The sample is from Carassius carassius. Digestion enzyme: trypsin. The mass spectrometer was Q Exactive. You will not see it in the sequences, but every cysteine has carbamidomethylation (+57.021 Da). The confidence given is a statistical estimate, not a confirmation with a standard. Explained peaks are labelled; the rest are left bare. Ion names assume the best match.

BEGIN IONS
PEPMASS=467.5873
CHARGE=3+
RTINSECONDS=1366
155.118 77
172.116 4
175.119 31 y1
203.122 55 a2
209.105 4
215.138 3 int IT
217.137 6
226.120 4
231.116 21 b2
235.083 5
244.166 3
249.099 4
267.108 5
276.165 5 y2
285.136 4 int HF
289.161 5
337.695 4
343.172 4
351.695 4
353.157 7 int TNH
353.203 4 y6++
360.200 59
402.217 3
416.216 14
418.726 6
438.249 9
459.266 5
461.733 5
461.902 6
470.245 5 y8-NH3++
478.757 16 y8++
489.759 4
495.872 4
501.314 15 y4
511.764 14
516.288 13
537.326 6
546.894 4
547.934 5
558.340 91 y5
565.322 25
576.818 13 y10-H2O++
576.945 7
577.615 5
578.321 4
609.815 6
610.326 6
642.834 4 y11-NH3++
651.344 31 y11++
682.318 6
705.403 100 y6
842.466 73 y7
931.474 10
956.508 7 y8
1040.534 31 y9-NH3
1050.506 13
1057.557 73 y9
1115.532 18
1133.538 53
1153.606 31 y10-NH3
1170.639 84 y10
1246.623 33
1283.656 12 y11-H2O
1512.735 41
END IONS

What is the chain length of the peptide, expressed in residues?
12 residues long.

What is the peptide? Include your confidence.
  VMITNHFGPKTR: 0.99
Likely interfering peptide: RLTGHHETSNIHEFSAGVANR, 5+, precursor 467.44. Ions: y2 289.161, y3 360.200, y4 459.266, y5 516.288, b5 565.322, b10 1133.538, b11 1246.623, b13 1512.735